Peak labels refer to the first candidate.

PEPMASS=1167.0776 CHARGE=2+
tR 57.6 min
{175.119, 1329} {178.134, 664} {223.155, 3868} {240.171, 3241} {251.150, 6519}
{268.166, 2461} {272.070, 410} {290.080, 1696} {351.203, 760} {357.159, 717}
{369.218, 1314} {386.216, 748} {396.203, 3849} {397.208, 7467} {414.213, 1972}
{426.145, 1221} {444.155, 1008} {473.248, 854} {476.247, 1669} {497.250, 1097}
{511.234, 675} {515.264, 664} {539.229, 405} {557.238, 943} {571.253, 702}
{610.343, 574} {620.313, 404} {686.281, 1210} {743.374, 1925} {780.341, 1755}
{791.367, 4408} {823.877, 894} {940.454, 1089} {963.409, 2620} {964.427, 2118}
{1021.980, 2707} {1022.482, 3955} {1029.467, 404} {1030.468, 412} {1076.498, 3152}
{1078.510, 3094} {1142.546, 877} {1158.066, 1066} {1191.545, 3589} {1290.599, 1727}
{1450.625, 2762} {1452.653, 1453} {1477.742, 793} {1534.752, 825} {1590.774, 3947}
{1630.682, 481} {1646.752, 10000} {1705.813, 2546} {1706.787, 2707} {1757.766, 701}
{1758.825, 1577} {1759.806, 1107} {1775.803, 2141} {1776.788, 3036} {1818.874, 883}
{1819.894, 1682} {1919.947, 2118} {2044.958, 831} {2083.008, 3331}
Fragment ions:
175.119: y1
386.216: y3
473.248: y4
620.313: y5
780.341: y6
1078.510: y9
1590.774: y14
1705.813: y15
1818.874: y16
1919.947: y17
2083.008: y18
251.150: b2
414.213: b3
515.264: b4
743.374: b6
1029.467: b9
1142.546: b10
2044.958: b18
396.203: b3-18
497.250: b4-18
610.343: b5-18
223.155: a2
1158.066: p-18^2
1030.468: b9 isotope
Proposed peptide: HLYTLDGGD[+57.0215]IINALC[+57.0215]FSPNR
Assignment confidence: 0.70
Competing matches: something unlisted (confidence 0.30)
Measured neutral mass: 2332.141 Da

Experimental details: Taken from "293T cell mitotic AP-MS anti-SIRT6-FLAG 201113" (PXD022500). Taxonomy: Homo sapiens. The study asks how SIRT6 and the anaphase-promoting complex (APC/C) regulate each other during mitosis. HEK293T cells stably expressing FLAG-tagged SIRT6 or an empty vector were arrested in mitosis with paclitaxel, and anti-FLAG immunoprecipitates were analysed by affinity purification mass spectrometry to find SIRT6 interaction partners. The sample: strain: HEK293T; material: cells; treatment: paclitaxel (mitotic arrest); time: mitosis; medium: DMEM with 10% fetal bovine serum; extract: anti-FLAG immunoprecipitation, in-gel digest. For digestion, trypsin was used. Instrument: Q Exactive HF, HCD.